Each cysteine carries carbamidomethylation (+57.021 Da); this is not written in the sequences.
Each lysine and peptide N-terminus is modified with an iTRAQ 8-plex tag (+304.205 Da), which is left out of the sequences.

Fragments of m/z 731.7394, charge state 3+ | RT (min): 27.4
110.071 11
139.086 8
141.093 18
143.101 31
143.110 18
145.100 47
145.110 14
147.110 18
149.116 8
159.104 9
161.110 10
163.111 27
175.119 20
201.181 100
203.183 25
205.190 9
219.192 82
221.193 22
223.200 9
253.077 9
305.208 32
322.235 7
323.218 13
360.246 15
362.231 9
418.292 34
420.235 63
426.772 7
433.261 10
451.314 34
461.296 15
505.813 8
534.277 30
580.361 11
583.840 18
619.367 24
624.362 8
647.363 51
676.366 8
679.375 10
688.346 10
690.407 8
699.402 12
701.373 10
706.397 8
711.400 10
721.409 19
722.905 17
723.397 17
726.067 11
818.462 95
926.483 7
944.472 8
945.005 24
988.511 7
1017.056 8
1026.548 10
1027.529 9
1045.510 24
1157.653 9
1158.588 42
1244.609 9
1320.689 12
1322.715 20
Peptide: DKWQTSQMEK - very likely
Formula: C75[13C]21H157N24[15N]3O28S; Mass error: -2.9 ppm; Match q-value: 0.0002; Protein match: Nuclear pore complex protein Nup88 (C7M84_016527, A0A423SMQ0); Species: Penaeus vannamei; Stretches of unproven order: W3-Q4, S6-Q7
Marked peaks: 305.21 [cleaved tag], 420.24 [b(1)], 426.77 [b(2)^2], 451.31 [y(1)], 580.36 [y(2)], 583.84 [b(4)^2], 711.40 [y(3)], 726.07 [precursor-NH3^3], 926.48 [y(5)], 1027.53 [y(6)]

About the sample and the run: Sample source (organism): Penaeus vannamei. Sample details: material: hepatopancreas; treatment: white spot syndrome virus infection; time: 12 h post infection. Protein cleavage by trypsin. Tandem mass spectra were obtained on Q Exactive HF.